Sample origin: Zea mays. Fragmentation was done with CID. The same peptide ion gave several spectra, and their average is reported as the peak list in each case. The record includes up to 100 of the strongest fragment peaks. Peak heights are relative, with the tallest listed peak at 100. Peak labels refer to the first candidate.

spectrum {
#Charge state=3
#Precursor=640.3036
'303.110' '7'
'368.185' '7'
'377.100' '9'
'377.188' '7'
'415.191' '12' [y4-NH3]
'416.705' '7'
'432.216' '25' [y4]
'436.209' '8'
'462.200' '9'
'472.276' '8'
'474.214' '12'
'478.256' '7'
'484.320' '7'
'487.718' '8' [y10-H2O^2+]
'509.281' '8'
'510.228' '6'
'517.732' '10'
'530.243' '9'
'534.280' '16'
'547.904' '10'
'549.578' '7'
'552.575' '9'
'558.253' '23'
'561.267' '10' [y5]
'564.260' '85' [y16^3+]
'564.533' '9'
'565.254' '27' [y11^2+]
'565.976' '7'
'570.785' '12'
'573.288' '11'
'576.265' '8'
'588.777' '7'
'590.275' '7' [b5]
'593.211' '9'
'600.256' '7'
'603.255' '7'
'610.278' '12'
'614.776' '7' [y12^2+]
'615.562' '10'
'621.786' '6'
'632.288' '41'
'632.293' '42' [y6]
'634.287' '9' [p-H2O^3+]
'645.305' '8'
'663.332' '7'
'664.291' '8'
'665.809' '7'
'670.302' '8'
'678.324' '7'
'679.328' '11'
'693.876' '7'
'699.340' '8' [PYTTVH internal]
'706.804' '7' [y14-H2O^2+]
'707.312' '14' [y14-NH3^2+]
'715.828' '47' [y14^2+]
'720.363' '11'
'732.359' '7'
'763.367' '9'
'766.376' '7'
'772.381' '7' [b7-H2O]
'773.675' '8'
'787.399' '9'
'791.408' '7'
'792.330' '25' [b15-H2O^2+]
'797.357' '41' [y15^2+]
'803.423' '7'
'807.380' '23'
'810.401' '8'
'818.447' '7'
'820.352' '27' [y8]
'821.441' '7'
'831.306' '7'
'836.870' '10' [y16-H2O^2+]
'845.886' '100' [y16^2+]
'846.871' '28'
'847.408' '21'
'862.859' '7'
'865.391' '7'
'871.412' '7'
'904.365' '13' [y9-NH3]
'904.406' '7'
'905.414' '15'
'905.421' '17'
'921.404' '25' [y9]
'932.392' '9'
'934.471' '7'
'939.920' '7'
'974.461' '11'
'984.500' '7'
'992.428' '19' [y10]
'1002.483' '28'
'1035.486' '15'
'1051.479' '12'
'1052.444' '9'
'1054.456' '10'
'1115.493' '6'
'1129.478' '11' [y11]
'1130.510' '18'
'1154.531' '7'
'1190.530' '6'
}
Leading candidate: EVPYTTVHATGMAENNGK (99%)
Modifications: none; Intensity explained: 43%; Bond coverage: 12 of 17; Order taken from the database: E1-V2, G11-M12, N15-K18